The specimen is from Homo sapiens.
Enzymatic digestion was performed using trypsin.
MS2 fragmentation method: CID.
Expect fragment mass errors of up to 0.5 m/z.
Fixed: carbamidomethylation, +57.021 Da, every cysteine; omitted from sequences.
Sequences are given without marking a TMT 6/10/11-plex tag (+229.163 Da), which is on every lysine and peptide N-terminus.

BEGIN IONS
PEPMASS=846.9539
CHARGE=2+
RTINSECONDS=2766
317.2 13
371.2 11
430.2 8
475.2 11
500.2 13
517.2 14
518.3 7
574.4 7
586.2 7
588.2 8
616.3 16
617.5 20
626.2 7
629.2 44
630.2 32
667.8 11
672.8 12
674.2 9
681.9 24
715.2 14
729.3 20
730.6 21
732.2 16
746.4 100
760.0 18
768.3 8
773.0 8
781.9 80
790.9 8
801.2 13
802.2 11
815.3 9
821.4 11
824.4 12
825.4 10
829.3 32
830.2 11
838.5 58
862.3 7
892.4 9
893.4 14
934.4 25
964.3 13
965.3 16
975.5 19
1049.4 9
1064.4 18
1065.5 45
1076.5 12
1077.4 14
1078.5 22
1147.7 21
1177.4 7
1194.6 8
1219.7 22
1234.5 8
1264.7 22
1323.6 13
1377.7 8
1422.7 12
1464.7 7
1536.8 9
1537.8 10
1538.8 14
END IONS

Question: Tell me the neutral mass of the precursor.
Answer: The value is 1691.893 Da, the product of (m/z − 1.00728) and 2.

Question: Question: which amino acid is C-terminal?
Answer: Residue: arginine (R).

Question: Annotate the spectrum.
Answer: 629.2 y5, 729.3 b5, 1064.4 b8, 616.3 b4, 1077.4 y9, 517.2 b3, 500.2 y4, 964.3 y8, 317.2 b1, 801.2 y7, 371.2 y3, 892.4 b6, 588.2 a4, 430.2 b2

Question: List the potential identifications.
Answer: SISVLYGDEEVPR
ID confidence: near certain, 99%

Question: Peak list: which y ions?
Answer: y3, y4, y5, y7, y8 and y9.

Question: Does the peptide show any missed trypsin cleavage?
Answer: No missed cleavages.

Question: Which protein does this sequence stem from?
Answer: Filamin-A (FLNA, P21333), residues 1520 to 1532.